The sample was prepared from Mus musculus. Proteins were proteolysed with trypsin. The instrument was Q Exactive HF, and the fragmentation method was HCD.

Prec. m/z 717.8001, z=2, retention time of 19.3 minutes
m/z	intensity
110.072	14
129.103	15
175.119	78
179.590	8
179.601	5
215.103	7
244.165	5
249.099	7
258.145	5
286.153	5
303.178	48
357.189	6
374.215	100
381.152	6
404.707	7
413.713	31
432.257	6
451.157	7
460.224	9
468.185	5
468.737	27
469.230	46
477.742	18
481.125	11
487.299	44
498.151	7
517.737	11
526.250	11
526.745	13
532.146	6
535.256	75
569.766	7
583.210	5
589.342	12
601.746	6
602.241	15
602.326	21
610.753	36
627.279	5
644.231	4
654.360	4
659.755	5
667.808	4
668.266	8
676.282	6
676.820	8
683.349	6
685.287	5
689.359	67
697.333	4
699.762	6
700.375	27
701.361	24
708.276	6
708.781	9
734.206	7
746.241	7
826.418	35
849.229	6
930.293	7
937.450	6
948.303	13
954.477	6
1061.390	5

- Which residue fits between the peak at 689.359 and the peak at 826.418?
  Taking the difference yields 137.059, in agreement with histidine (H), residue mass 137.059.

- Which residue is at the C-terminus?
  Arginine, symbol R.

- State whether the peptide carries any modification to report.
  Yes, it is modified: trioxidation on C3.

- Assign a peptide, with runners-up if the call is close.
  VDC(+47.98)DQHSDIAQR, 90%

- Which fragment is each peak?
  immonium H (110.072); y1 (175.119); b2 (215.103); y2-NH3 (286.153); y2 (303.178); y3-NH3 (357.189); y3 (374.215); internal DQH (381.152); y7-H2O²⁺ (404.707); y7²⁺ (413.713); internal DQHS (468.185); y8-H2O²⁺ (468.737); y8-NH3²⁺ (469.230); y8²⁺ (477.742); b4 (481.125); y4 (487.299); y9-H2O²⁺ (526.250); y9-NH3²⁺ (526.745); internal C(+47.98)DQH (532.146); y9²⁺ (535.256); y10-H2O²⁺ (601.746); y10-NH3²⁺ (602.241); y5 (602.326); y10²⁺ (610.753); y11-NH3²⁺ (659.755); y11²⁺ (668.266); y6 (689.359); b6 (746.241); y7 (826.418); b8-H2O (930.293); y8-NH3 (937.450); b8 (948.303); y8 (954.477); b9 (1061.390)

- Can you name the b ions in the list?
  b2, b4, b6, b8 and b9.